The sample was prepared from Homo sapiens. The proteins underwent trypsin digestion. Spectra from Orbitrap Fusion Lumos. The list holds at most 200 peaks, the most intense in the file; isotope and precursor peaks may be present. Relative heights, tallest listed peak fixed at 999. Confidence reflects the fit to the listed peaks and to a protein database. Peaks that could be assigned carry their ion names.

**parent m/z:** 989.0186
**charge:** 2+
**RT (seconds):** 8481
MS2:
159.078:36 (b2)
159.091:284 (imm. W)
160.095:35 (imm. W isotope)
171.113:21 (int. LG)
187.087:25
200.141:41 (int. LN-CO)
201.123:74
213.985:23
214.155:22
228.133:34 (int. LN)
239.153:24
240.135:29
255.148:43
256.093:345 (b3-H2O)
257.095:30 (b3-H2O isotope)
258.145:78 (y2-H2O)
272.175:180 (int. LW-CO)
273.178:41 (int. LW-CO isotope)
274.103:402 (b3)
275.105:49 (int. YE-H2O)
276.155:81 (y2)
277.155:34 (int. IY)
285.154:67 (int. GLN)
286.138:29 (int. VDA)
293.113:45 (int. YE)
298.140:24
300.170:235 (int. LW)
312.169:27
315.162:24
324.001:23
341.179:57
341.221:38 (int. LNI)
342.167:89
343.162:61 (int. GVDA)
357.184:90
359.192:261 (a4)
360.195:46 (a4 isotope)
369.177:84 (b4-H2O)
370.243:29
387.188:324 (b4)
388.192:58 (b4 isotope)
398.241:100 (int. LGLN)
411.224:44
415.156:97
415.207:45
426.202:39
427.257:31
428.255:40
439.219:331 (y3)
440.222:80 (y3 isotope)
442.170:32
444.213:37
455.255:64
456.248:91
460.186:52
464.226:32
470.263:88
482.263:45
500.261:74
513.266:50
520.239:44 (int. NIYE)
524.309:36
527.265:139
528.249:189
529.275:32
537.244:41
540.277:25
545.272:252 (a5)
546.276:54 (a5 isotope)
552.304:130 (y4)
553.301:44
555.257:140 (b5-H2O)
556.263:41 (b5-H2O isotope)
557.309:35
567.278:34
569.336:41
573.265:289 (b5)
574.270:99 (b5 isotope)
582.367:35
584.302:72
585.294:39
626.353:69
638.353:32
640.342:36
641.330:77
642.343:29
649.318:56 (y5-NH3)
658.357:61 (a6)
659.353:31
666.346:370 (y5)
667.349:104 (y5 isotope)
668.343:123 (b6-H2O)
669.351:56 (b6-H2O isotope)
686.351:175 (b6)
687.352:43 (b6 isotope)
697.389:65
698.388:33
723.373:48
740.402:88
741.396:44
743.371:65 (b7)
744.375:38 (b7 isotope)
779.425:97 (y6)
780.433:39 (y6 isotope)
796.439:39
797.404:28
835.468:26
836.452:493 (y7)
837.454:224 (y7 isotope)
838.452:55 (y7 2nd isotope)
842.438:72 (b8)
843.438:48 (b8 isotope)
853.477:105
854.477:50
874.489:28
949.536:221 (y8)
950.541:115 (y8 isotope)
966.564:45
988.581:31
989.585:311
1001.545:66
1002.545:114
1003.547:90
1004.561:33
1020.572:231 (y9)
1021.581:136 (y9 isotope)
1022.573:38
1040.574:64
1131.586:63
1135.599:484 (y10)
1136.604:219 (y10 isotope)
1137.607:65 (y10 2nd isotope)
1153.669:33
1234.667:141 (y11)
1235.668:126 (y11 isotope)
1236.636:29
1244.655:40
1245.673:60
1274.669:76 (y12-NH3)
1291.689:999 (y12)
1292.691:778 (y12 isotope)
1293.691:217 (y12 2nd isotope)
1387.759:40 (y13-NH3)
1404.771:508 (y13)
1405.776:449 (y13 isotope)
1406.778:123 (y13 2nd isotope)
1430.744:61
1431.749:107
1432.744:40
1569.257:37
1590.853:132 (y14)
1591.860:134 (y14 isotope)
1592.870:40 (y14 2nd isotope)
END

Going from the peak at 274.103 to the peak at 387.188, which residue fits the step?
Delta = 113.085; match: leucine or isoleucine (L/I) (residue mass 113.084).

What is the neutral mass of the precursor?
1976.023 Da, the result of (m/z minus 1.00728) times 2.

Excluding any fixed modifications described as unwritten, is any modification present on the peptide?
No reportable modification.

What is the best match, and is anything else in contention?
GTDLWLGVDALGLNIYEK - secure, 99%

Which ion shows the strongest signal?
m/z 1291.689 corresponds to y12, i.e. the last 12 residues (GVDALGLNIYEK), charge 1+.

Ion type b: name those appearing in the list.
b2, b3, b4, b5, b6, b7 and b8.

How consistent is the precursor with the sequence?
From the calculated m/z, 989.0200, an error of -1.4 ppm follows.